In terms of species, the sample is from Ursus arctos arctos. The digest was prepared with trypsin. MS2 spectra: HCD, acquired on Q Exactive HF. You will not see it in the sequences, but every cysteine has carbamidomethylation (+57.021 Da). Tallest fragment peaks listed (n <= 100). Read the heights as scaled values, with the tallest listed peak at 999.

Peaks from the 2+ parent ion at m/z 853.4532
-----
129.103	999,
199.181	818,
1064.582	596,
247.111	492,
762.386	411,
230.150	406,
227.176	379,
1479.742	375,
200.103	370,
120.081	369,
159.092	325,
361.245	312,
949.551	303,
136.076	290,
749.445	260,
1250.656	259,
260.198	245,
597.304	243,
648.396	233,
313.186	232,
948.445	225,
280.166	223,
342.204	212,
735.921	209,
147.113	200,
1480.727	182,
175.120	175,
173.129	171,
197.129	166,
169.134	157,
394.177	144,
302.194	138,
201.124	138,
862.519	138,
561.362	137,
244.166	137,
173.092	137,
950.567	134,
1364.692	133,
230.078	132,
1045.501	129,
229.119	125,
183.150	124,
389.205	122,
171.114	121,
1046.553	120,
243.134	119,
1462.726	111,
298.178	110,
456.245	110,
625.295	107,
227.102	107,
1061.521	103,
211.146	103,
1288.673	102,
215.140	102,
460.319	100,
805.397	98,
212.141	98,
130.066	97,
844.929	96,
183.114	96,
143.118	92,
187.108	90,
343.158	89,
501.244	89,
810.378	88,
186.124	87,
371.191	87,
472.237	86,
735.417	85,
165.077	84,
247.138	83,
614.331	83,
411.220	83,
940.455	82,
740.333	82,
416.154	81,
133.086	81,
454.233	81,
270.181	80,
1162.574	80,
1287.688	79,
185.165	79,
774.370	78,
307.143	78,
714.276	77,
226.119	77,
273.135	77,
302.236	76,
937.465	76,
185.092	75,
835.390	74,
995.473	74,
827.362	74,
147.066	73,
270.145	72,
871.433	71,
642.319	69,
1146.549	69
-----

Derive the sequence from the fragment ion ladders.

From precursor m/z 853.4532 and charge 2+, the neutral mass comes to 1704.892 Da.

For the y series, read from the C-terminus and start from water plus a proton (19.018):
y2 260.198: +241.180 = a gap that could be K + L/I
y3 361.245: +101.047 = T
y4 460.319: +99.074 = V
y5 561.362: +101.043 = T
y6 648.396: +87.034 = S
y7 749.445: +101.049 = T
y8 862.519: +113.074 = L/I
y9 949.551: +87.032 = S
y10 1064.582: +115.031 = D
y11 1250.656: +186.074 = W
y12 1364.692: +114.036 = N
From: last y ion; to: whole peptide (MH+); difference: 341.21 = a gap, not read here

Start at 1.007 (a proton) and follow the b series from the N-terminus:
b2 227.176: +226.169 = tentatively L/I + L/I
b3 342.204: +115.028 = D
b4 456.245: +114.041 = N
b5 642.319: +186.074 = W

What the steps support is {226.169}DNWDSLTSTVT{241.180}; they leave the rest open. L is written for L/I.

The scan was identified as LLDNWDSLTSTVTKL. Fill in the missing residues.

226.169: LL, 226.168 by calculation
241.180: KL, 241.179 by calculation
Peptide mass: 1704.893 Da (calculated).

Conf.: high, 99%
Peak labels: 199.181 [a2+], 1064.582 [y10+], 227.176 [b2+], 1479.742 [y13+], 159.092 [Imm-W], 361.245 [y3+], 949.551 [y9+], 749.445 [y7+], 1250.656 [y11+], 260.198 [y2+], 648.396 [y6+], 342.204 [b3+], 862.519 [y8+], 561.362 [y5+], 1364.692 [y12+], 389.205 [int SLTS], 1046.553 [y10-H2O+], 1462.726 [y13-NH3+], 456.245 [b4+], 625.295 [b5-NH3+], 460.319 [y4+], 844.929 [parent-NH3++], 614.331 [a5+], 940.455 [b8-NH3+], 740.333 [b6-NH3+], 416.154 [int DNW], 827.362 [b7-NH3+], 642.319 [b5+]